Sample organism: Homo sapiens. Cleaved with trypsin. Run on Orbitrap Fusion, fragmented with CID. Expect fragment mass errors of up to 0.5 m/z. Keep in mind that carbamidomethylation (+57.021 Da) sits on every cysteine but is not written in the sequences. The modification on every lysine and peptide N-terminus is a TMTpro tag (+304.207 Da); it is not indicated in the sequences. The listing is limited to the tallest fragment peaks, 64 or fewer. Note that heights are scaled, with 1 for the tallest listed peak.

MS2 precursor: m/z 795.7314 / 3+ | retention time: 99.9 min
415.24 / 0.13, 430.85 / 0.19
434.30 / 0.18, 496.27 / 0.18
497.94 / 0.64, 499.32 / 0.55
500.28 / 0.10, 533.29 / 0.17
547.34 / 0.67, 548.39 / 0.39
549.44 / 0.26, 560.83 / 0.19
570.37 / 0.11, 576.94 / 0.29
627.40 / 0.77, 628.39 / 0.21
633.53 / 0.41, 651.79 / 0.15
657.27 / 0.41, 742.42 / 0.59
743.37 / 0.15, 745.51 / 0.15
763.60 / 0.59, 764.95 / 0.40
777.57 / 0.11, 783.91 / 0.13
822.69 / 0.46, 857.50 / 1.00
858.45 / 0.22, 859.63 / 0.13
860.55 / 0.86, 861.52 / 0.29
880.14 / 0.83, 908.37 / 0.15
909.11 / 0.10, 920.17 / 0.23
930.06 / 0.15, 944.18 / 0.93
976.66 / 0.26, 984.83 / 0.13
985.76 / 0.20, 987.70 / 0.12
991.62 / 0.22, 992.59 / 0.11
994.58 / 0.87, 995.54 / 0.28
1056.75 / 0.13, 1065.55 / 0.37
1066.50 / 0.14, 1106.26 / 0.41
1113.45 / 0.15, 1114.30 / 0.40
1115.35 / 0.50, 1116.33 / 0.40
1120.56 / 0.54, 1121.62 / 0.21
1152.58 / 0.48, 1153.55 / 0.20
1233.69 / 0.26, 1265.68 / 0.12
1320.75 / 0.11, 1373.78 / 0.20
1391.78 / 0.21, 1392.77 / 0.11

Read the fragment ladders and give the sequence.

Converting the precursor at m/z 795.7314 (3+) to neutral mass gives 2384.172 Da.

y series | from C-terminus | start H2O + H+ (19.018):
y 499.32: +480.30 = residues left unassigned
y 570.37: +71.05 = A
y 627.40: +57.03 = G
y 742.42: +115.02 = D
y 857.50: +115.08 = D
y 994.58: +137.08 = H
y 1065.55: +70.97 = A
y 1152.58: +87.03 = S
y 1265.68: +113.10 = L/I
The whole peptide (MH+) lies 1119.50 above the last y ion, matching residues left unassigned

b-ion series, N-terminus onward, starting at 1.007 (a proton):
b1 434.30: +433.29 = E with the terminal +304.21
b2 547.34: +113.04 = L/I
b4 745.51: +198.17 = a gap, perhaps P + T, or V + V
b5 860.55: +115.04 = D
b6 991.62: +131.07 = M
b7 1120.56: +128.94 = E
b8 1233.69: +113.13 = L/I
b9 1320.75: +87.06 = S
b10 1391.78: +71.03 = A

The steps fix EL[198.17]DMELSAHDDGA[480.30], where a mass stands for residues that they leave open. Each L may be isoleucine.

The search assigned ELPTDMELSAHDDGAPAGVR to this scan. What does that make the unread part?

PT accounts for the 198.17 gap (calc. 198.100).
PAGVR accounts for the 480.30 gap (calc. 480.281).
The peptide's calculated mass is 2384.160 Da.

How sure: near certain
Fragment assignments: b1 434.30 | y10++ 497.94 | y5 499.32 | y5 isotope 500.28 | y11++ 533.29 | b2 547.34 | y6 570.37 | y12++ 576.94 | y7 627.40 | y7 isotope 628.39 | y13++ 633.53 | y8 742.42 | y8 isotope 743.37 | b4 745.51 | y15++ 763.60 | b11++ 764.95 | b12++ 822.69 | y9 857.50 | y9 isotope 858.45 | b5 860.55 | b5 isotope 861.52 | b13++ 880.14 | b14++ 908.37 | y18++ 920.17 | b15++ 944.18 | y19++ 976.66 | b6 991.62 | y10 994.58 | y10 isotope 995.54 | b18++ 1056.75 | y11 1065.55 | y11 isotope 1066.50 | b19++ 1106.26 | b7 1120.56 | b7 isotope 1121.62 | y12 1152.58 | y12 isotope 1153.55 | b8 1233.69 | y13 1265.68 | b9 1320.75 | b10-H2O 1373.78 | b10 1391.78 | b10 isotope 1392.77